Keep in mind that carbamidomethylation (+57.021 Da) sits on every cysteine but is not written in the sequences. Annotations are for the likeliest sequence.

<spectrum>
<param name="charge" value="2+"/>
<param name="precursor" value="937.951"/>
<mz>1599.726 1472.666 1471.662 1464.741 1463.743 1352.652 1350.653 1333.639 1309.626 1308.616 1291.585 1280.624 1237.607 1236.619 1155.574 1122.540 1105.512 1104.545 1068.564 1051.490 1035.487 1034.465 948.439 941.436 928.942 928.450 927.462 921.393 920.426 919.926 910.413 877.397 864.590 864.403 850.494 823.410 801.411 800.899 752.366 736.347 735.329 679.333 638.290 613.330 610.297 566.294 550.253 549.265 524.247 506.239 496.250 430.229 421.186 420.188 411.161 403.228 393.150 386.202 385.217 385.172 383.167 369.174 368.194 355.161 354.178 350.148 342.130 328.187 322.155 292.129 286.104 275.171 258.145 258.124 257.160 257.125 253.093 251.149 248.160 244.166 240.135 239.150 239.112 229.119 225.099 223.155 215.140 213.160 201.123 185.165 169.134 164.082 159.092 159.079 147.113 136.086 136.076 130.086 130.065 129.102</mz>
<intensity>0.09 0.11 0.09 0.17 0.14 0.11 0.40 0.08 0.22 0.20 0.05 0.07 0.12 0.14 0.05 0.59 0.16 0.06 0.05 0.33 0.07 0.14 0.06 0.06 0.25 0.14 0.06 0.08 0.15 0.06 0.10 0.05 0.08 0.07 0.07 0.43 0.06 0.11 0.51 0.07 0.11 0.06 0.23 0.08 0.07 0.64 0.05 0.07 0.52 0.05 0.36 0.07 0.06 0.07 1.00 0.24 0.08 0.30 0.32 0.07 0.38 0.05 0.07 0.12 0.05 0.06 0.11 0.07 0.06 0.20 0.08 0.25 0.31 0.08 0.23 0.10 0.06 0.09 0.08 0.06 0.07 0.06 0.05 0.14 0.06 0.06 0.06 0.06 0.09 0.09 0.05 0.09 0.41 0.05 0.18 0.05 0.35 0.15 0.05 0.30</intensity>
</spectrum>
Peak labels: no ion series assigned
Candidates: none found
Measured neutral mass: 1873.887 Da

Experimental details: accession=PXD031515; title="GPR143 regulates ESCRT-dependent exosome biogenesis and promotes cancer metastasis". The sample under study is from Homo sapiens. Instrument = Q Exactive.